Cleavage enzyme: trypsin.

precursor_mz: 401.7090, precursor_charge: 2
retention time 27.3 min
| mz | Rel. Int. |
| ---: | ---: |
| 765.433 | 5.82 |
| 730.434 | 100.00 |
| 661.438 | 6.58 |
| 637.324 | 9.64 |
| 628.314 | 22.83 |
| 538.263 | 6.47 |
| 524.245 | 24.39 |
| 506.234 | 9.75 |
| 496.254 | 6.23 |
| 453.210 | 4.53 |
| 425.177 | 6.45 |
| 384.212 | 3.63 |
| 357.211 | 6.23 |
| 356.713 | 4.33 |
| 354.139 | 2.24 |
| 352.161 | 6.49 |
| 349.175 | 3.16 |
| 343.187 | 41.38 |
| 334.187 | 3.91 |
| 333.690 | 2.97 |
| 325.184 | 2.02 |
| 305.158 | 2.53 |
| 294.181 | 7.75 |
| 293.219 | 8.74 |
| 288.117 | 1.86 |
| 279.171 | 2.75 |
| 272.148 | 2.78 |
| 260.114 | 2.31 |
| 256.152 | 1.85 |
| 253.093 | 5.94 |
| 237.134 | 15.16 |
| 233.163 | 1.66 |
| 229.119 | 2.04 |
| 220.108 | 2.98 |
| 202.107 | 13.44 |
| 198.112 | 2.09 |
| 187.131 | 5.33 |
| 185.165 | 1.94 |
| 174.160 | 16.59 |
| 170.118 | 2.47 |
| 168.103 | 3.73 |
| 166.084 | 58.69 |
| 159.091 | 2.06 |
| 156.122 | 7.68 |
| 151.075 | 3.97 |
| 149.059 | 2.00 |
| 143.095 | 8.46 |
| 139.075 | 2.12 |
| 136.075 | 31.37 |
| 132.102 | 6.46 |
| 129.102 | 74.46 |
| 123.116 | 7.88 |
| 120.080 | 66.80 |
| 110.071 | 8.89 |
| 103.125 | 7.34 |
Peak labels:
- 166.084: y1+ +F
- 279.171: y2+ +L
- 237.134: b2+ +VH
- 352.161: b3+ +D
- 453.210: b4+ +T
- 524.245: b5+ +A
- 637.324: b6+ +L
- 506.234: b5-H2O+
- 496.254: a5+
- 288.117: int. DTA
- 354.139: int. HDT
- 425.177: int. HDTA
- 110.071: imm(H)
- 120.080: imm(F)
Peptide: VHDTALF - probable
Calculated mass: 801.4021 Da; Bonds covered: 5 of 6; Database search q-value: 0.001